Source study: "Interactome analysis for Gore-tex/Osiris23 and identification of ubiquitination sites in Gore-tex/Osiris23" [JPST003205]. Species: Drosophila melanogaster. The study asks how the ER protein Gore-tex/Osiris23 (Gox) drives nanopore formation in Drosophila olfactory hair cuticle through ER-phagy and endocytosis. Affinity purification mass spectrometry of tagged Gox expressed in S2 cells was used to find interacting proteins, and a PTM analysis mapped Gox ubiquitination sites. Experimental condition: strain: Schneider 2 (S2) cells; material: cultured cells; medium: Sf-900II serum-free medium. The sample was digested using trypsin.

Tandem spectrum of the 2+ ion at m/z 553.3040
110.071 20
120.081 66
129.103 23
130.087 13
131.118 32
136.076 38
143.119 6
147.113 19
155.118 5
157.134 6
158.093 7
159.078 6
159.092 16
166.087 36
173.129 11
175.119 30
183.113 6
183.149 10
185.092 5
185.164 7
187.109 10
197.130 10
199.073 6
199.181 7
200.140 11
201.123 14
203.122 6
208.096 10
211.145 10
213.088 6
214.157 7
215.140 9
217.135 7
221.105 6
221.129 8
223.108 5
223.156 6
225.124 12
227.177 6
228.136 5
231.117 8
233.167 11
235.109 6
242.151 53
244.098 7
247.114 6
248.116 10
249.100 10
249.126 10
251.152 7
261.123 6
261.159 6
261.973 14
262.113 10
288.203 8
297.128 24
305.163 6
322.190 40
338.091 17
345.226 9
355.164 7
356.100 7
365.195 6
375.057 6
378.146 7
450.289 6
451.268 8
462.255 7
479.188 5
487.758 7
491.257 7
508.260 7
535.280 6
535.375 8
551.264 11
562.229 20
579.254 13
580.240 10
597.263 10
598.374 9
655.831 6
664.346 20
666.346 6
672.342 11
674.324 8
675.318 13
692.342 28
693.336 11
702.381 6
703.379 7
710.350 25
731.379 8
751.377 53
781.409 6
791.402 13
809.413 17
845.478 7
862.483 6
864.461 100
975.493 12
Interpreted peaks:
  175.119 y(1)
  322.190 y(2)
  551.264 y(4)
  664.346 y(5)
  751.377 y(6)
  864.461 y(7)
  242.151 b(2)
  158.093 y(1)-NH3
  305.163 y(2)-NH3
  975.493 y(8)-NH3
  487.758 y(8)-H2O^2
  225.124 b(2)-NH3
  214.157 a(2)
  120.081 imm. F
Best candidate: LQLSLNDFR
Probability correct: 99%
Runners-up: none in contention
Modifications: none | Elemental formula: C49H80N14O15 | Calculated monoisotopic mass: 1104.5928 Da | Intensity explained: 32% | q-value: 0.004 | From protein: Pescadillo homolog (CG4364, Q9VL96) | Measured neutral mass: 1104.593 Da